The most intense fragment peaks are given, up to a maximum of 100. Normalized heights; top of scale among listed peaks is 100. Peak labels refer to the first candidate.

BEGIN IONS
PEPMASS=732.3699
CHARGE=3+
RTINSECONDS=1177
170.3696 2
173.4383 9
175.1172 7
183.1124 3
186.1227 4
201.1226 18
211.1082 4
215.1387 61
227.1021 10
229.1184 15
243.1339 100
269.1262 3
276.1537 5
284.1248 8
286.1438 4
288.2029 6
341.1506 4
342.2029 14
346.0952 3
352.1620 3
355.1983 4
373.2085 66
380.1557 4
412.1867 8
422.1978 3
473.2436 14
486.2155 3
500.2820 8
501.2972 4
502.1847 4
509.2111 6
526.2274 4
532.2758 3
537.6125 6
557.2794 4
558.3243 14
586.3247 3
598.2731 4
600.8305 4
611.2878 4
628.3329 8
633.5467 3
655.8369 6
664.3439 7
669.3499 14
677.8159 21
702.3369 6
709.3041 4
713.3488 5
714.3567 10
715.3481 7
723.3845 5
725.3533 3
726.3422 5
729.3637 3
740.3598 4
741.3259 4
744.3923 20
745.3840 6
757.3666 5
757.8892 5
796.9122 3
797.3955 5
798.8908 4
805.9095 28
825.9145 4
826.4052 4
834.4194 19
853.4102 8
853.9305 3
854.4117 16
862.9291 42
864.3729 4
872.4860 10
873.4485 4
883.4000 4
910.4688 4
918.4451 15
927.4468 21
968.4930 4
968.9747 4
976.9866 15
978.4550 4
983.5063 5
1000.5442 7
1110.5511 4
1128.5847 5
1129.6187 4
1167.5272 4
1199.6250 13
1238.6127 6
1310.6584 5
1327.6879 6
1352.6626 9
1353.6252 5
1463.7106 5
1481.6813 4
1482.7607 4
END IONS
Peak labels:
  243.1339 b2
  373.2085 y3
  215.1387 a2
  862.9291 y17(2+)
  805.9095 y15(2+)
  927.4468 y18(2+)
  744.3923 y7
  834.4194 y16(2+)
  201.1226 internal-EV-CO
  854.4117 y17-NH3(2+)
  229.1184 internal-EV
  918.4451 y18-H2O(2+)
  976.9866 y19(2+)
  669.3499 y6-H2O
  558.3243 y5
  342.2029 b3
  1199.6250 y11
  872.4860 y8
  227.1021 internal-PE
  284.1248 internal-PGE
  664.3439 y12(2+)
  1000.5442 y9
  1327.6879 y12
  655.8369 y12-NH3(2+)
  276.1537 y2
  797.3955 y15-NH3(2+)
  983.5063 y9-NH3
  1310.6584 y12-NH3
  1128.5847 y10
  501.2972 y4
  355.1983 y3-H2O
  825.9145 y16-NH3(2+)
  968.4930 y19-NH3(2+)
  211.1082 internal-EV-H2O
  978.4550 b10-H2O
  186.1227 internal-KG
  853.9305 y17-H2O(2+)
  796.9122 y15-H2O(2+)
  269.1262 internal-GGPG
Ranking:
  LEVEGGPGEQAQQKGEGKPEK (0.99)
Modifications: none | Chemical formula: C92H151N27O35 | Theoretical neutral mass: 2194.0866 Da | Share of listed intensity explained: 66% | Bond coverage: 15 of 20 | Source protein: Transcription elongation factor A protein-like 5 (Tceal5, Q8CCT4) | Residues: 47-67 | Observed mass: 2194.088 Da

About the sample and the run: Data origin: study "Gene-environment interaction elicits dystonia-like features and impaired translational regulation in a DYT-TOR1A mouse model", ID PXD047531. Sample origin: Mus musculus. Recorded for this sample: material: cerebral cortex; treatment: naive (no nerve injury); fraction: 5. The protease here was trypsin. The instrument was Orbitrap Fusion, and the fragmentation method was HCD.